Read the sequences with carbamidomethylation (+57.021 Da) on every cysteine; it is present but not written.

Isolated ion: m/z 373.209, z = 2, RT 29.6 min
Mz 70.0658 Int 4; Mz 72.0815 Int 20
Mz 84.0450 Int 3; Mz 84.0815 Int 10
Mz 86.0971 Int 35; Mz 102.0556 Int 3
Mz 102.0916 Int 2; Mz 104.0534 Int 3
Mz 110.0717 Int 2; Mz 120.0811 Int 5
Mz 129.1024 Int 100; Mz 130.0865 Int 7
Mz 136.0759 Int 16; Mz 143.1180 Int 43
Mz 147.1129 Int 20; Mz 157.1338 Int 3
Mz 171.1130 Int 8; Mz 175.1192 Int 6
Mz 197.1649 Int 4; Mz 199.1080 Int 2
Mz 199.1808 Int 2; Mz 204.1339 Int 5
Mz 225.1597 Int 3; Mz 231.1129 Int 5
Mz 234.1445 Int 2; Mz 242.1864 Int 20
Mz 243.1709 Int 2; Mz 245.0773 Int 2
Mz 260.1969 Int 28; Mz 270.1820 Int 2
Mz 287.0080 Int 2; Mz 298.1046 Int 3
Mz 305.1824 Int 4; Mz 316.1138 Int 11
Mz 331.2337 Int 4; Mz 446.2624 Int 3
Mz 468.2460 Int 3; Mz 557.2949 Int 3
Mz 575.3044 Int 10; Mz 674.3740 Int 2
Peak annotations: [(147.1129, "y1 +K"), (260.1969, "y2 +I"), (331.2337, "y3 +A"), (446.2624, "y4 +D"), (575.3044, "y5 +E"), (674.3740, "y6 +V"), (171.1130, "b2 +AV"), (129.1024, "y1-H2O"), (130.0865, "y1-NH3"), (242.1864, "y2-H2O"), (243.1709, "y2-NH3"), (557.2949, "y5-H2O"), (143.1180, "a2"), (245.0773, "int. ED"), (298.1046, "int. EDA-H2O"), (316.1138, "int. EDA"), (72.0815, "imm V"), (84.0450, "imm E-H2O"), (84.0815, "imm K-NH3"), (86.0971, "imm L/I"), (102.0556, "imm E")]
Possible peptides:
#1 AVEDAIK, probability 0.99
Mods: none
Formula: C32H56N8O12
Share of listed intensity explained: 82%
Bond coverage: 6 of 6
Taxon: Caenorhabditis elegans
Observed mass: 744.403 Da

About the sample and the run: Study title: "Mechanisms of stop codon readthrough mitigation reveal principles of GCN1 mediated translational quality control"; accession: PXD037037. The study covers Caenorhabditis elegans and Homo sapiens. Proteins were cut into peptides with trypsin. Instrument used: Q Exactive HF. Fragmentation used: HCD.